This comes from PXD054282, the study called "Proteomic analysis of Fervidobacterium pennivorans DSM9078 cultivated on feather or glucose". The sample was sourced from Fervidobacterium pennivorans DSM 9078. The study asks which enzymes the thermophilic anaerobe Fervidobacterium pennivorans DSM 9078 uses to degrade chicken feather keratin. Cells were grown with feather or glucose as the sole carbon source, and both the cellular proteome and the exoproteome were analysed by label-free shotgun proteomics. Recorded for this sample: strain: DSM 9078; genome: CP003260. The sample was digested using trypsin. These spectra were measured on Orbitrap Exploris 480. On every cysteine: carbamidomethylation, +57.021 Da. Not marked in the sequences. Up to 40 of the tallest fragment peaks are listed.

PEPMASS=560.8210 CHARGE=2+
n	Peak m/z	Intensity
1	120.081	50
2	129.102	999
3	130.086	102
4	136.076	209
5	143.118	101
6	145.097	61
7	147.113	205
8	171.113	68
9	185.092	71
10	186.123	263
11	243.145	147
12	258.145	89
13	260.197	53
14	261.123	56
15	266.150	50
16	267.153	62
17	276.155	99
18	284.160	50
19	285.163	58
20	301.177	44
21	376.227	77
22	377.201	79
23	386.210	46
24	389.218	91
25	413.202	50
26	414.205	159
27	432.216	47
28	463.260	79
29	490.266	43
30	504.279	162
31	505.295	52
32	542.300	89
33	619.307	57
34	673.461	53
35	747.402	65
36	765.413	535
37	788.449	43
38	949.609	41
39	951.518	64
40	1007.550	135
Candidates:
1. IGGKPYKTEK, probability 0.99
Modifications: none | Precursor error: -1.2 ppm | Backbone bonds with an ion: 7 of 9 | Organism: Fervidobacterium pennivorans | Precursor neutral mass: 1119.627 Da | Termini: one end was not made by the enzyme | Residues whose order the peaks leave open: G3-K4, P5-Y6
Labelled peaks: {"y(1)": 147.113, "y(2)": 276.155, "y(3)": 377.201, "y(4)": 505.295, "y(6)": 765.413, "y(9)": 1007.550, "y(9)^2+": 504.279, "b(2)": 171.113, "y(1)-H2O": 129.102, "y(1)-NH3": 130.086, "y(2)-H2O": 258.145, "y(6)-H2O": 747.402, "a(2)": 143.118, "internal-GGK": 243.145, "internal-KPY": 389.218, "internal-PYKT": 490.266, "internal-PYKTE": 619.307, "immonium Y": 136.076}